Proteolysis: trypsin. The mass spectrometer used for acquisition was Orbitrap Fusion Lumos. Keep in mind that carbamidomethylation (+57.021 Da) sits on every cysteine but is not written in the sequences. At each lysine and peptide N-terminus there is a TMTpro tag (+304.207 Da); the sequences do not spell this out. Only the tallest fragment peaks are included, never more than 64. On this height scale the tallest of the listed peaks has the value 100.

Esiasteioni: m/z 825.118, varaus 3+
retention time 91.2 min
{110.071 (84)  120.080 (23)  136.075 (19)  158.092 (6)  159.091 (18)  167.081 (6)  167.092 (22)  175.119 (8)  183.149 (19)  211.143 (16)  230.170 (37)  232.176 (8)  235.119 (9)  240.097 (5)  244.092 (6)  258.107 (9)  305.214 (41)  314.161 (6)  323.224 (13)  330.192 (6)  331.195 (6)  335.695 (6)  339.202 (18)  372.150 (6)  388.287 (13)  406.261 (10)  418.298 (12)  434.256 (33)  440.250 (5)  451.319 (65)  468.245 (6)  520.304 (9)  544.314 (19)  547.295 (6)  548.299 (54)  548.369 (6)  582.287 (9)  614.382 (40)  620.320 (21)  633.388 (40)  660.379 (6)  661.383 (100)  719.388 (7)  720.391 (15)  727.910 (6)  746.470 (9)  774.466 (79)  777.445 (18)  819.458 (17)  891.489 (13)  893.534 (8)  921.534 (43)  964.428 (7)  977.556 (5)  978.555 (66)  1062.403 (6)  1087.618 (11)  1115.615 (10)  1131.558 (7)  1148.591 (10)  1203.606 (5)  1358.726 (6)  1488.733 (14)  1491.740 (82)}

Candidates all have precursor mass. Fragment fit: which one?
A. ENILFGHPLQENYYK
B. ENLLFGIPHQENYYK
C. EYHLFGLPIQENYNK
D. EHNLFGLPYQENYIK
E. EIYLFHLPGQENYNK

Pick A, ENILFGHPLQENYYK.

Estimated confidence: firm
Interpreted peaks:
mz,ion
451.319,y1
614.382,y2
777.445,y3
891.489,y4
1148.591,y6
1358.726,y8
434.256,b1
548.299,b2
661.383,b3
774.466,b4
921.534,b5
978.555,b6
1115.615,b7
1131.558,y6-NH3
406.261,a1
520.304,a2
633.388,a3
746.470,a4
893.534,a5
1087.618,a7
183.149,internal PL-CO
211.143,internal PL
235.119,internal HP
240.097,internal QE-H2O
244.092,internal EN
258.107,internal QE
339.202,internal PLQ
372.150,internal QEN
468.245,internal PLQE
582.287,internal PLQEN
110.071,imm(H)
120.080,imm(F)
136.075,imm(Y)
305.214,intact tag